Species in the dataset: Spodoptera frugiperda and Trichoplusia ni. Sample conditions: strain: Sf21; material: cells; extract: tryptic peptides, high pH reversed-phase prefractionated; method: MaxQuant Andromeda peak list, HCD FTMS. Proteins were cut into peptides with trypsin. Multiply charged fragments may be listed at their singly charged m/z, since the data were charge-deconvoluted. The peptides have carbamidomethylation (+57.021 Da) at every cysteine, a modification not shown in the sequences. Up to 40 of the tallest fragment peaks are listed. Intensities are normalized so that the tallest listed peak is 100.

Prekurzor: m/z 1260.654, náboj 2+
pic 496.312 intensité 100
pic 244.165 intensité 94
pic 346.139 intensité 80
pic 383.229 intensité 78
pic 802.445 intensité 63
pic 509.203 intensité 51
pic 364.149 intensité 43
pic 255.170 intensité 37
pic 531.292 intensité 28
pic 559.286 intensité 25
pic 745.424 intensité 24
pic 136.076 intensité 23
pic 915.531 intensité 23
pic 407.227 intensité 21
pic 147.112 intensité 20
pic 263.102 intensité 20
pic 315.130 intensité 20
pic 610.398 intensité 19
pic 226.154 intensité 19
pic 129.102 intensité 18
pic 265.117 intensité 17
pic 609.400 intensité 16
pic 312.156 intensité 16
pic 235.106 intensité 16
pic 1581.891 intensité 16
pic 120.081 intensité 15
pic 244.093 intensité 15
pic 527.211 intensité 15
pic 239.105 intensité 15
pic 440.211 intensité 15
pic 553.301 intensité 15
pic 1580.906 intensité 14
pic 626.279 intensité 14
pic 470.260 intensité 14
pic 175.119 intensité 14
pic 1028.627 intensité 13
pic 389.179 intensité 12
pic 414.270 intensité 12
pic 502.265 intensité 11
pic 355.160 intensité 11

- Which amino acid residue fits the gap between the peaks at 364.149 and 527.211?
  A gap of 163.062 fits tyrosine (Y), residue mass 163.063.

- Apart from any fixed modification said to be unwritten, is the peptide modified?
  No, there is none to report.

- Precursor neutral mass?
  M = (m/z − 1.00728) × 2 = 2519.293 Da.

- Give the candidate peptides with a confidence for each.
  1. DFTYVAQDPVDQLLLGPAYGIPK - 99%

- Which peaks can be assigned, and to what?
  120.081 = immonium F | 129.102 = y(1)-H2O | 136.076 = immonium Y | 147.112 = y(1) | 226.154 = y(2)-H2O | 235.106 = a(2) | 244.093 = internal QD | 244.165 = y(2) | 263.102 = b(2) | 265.117 = internal TY | 312.156 = internal DPV | 315.130 = internal AQD | 346.139 = b(3)-H2O | 364.149 = b(3) | 389.179 = internal GPAY | 414.270 = y(4) | 440.211 = internal QDPV | 470.260 = internal DQLL | 502.265 = internal PAYGI | 509.203 = b(4)-H2O | 527.211 = b(4) | 553.301 = internal PVDQL | 626.279 = b(5) | 745.424 = y(7) | 802.445 = y(8) | 915.531 = y(9) | 1580.906 = y(15)

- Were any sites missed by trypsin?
  It has none.

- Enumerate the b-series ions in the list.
  b2, b3, b4 and b5.

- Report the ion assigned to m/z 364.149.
  For m/z 364.149, the assignment is b(3): the first 3 residues (DFT), charge 1+.